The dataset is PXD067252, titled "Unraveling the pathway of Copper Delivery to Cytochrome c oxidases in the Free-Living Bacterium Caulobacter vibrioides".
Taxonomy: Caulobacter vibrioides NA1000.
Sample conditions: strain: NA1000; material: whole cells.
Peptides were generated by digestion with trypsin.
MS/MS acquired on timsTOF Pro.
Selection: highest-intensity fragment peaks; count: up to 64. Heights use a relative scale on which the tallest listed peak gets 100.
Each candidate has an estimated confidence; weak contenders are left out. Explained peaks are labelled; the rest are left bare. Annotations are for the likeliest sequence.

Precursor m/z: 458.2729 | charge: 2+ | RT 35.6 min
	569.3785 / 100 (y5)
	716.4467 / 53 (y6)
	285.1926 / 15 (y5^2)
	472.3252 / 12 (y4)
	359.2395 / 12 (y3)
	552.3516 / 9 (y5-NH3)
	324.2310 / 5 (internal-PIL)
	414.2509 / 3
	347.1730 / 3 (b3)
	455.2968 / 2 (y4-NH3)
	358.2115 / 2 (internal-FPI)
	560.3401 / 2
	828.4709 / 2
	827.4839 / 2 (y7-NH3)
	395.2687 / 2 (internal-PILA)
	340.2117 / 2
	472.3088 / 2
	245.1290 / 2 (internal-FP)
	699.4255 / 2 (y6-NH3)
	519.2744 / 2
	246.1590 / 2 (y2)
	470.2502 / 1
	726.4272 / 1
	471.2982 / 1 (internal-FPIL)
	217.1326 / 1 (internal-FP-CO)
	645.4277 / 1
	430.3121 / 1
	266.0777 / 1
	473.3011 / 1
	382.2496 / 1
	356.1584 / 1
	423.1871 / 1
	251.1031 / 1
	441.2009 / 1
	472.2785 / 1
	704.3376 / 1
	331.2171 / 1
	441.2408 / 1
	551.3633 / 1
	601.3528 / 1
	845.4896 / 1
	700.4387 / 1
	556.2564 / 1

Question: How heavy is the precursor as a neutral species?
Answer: Mass (neutral) 914.531 Da, computed as (m/z − 1.00728) × 2.

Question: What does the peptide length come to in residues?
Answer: A total of 8 residues.

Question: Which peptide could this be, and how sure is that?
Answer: AQFPILAR - confident, 99%

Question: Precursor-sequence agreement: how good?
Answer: The calculated m/z equals 458.2742; accordingly, the error equals -2.8 ppm.

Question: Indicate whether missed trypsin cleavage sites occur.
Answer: None present.